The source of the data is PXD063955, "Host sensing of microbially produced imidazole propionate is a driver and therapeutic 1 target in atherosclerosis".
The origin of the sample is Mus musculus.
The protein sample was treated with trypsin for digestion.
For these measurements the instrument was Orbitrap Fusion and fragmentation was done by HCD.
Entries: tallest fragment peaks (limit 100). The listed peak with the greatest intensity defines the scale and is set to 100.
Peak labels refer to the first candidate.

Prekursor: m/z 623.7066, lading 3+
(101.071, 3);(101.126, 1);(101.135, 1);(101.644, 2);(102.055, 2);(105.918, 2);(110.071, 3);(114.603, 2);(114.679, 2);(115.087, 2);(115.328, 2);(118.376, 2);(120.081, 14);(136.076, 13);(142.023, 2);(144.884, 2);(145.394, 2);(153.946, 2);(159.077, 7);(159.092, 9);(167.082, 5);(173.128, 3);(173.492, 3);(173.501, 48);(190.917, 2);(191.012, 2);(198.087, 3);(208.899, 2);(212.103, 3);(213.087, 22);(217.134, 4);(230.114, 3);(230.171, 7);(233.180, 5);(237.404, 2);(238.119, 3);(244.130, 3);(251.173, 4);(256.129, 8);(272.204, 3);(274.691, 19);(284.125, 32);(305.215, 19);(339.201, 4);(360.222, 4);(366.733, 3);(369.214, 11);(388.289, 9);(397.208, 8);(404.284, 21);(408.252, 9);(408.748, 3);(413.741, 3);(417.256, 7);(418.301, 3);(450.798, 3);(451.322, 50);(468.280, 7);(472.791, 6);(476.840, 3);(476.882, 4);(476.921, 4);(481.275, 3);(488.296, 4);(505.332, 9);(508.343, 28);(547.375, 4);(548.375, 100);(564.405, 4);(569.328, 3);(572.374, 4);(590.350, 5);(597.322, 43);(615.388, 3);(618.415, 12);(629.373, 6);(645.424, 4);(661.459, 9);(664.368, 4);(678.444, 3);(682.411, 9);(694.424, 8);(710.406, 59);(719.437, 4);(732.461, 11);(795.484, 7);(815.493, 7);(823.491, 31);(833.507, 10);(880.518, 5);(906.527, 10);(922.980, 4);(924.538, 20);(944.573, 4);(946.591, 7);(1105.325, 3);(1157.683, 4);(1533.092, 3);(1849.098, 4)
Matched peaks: 451.322 [y1] | 508.343 [y2] | 694.424 [y3] | 404.284 [b1] | 505.332 [b2] | 618.415 [b3] | 732.461 [b4] | 833.507 [b5] | 946.591 [b6] | 339.201 [y3-NH3²⁺] | 815.493 [b5-H2O] | 1157.683 [b8-H2O] | 101.071 [imm(Q)] | 159.092 [imm(W)] | 305.215 [cleaved tag]
Likeliest peptide: [+304.2071]-VTLNTLQTWGK[+304.2071] [confident, 99%]
Modifications: a TMTpro tag on the N-terminus and a TMTpro tag on K11; Formula: C73[13C]14H143N17[15N]4O23; Calculated mass: 1868.1017 Da; Bond coverage: 9 of 10; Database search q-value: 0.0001; Organism: Mus musculus; Measured neutral mass: 1868.098 Da; Order not fixed by the main ion series: Q7-T8